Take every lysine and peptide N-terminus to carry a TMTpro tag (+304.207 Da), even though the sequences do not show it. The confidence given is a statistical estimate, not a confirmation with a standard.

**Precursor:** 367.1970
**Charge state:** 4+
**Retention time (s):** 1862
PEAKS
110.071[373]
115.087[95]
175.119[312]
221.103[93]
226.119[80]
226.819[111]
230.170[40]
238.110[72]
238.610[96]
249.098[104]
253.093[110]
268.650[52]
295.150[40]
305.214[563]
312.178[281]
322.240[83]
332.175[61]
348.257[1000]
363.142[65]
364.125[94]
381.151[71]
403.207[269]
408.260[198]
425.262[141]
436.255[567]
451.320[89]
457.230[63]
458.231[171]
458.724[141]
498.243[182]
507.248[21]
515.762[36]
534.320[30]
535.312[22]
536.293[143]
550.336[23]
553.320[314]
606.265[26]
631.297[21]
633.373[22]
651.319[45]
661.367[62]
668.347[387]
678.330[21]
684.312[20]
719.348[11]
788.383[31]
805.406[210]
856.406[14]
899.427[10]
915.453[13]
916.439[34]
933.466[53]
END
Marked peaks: 175.12: y1, 312.18: y2, 425.26: y3, 553.32: y4, 668.35: y5, 805.41: y6, 403.21: y6++, 933.47: y7, 515.76: y8++, 436.26: b1, 661.37: b3, 457.23: b5++, 295.15: y2-NH3, 535.31: y4-H2O, 536.29: y4-NH3, 268.65: y4-NH3++, 651.32: y5-NH3, 788.38: y6-NH3, 915.45: y7-H2O, 916.44: y7-NH3, 458.23: y7-H2O++, 458.72: y7-NH3++, 507.25: y8-NH3++, 408.26: a1, 633.37: a3, 226.12: PQ internal, 253.09: HD internal, 381.15: QHD internal, 606.27: PQHDQ internal, 719.35: PQHDQL internal, 110.07: imm H, 305.21: cleaved tag
Suggested sequence: MPQHDQLHR, 0.99
Mods: only the fixed ones; Intensity explained: 68%; Bonds covered: 8 of 8; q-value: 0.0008; Measured neutral mass: 1464.759 Da; Order not shown by the fragments: none

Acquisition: Cleavage enzyme: trypsin. The peptides were measured on Orbitrap Fusion Lumos.